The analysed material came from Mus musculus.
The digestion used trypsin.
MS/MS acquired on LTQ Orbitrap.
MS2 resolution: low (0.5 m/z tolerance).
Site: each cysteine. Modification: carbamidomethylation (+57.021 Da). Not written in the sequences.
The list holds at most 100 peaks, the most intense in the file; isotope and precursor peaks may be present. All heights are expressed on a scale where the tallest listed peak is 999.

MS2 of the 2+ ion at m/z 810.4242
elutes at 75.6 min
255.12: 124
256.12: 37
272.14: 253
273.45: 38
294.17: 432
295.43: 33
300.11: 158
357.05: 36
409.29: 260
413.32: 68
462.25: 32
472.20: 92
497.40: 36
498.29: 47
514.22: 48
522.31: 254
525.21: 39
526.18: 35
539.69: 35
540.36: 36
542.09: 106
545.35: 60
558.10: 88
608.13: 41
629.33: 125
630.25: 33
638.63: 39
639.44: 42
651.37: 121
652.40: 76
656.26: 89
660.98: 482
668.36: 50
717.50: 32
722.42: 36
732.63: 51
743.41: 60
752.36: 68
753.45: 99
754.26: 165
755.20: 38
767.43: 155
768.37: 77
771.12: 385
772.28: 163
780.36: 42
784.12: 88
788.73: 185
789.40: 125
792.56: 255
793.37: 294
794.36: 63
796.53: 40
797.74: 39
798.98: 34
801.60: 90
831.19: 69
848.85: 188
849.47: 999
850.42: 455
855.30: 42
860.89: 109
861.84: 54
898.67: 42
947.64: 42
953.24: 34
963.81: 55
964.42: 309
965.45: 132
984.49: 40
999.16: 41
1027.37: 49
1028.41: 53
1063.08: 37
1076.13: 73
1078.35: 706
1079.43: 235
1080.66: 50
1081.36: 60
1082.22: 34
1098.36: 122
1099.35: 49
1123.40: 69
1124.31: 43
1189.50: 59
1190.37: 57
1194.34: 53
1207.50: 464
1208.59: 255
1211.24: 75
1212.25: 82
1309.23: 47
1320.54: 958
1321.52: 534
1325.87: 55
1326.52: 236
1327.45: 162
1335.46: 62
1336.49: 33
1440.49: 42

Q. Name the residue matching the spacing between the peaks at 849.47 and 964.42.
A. A residue mass of 115.03, that of aspartate (D), matches the observed gap of 114.95.

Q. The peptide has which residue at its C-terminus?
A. R (arginine).

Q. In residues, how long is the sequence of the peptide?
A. Residues: 13.

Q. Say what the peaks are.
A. 294.17 -> y2; 409.29 -> y3; 522.31 -> y4; 651.37 -> y5; 752.36 -> y6; 849.47 -> y7; 964.42 -> y8; 1078.35 -> y9; 1207.50 -> y10; 1320.54 -> y11; 660.98 -> y11++; 300.11 -> b2; 413.32 -> b3; 542.09 -> b4; 656.26 -> b5; 771.12 -> b6; 1098.36 -> b9; 1326.52 -> b11; 1189.50 -> y10-H2O; 753.45 -> b6-H2O; 754.26 -> b6-NH3; 1081.36 -> b9-NH3; 272.14 -> a2; 514.22 -> a4; 801.60 -> p-H2O++; 755.20 -> b6-NH3 M+1; 772.28 -> b6 M+1; 850.42 -> y7 M+1; 965.45 -> y8 M+1; 1079.43 -> y9 M+1; 1082.22 -> b9-NH3 M+1; 1099.35 -> b9 M+1; 1208.59 -> y10 M+1; 1321.52 -> y11 M+1; 1327.45 -> b11 M+1

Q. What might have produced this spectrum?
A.
- WILENDPTELDLR[Label:13C(6)]: 0.99

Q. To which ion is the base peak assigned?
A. m/z 849.47 is identified as y7, representing the last 7 residues (PTELDLR), charge 1+.

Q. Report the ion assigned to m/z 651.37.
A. mz=651.37; ion=y5; description=the last 5 residues (ELDLR), charge 1+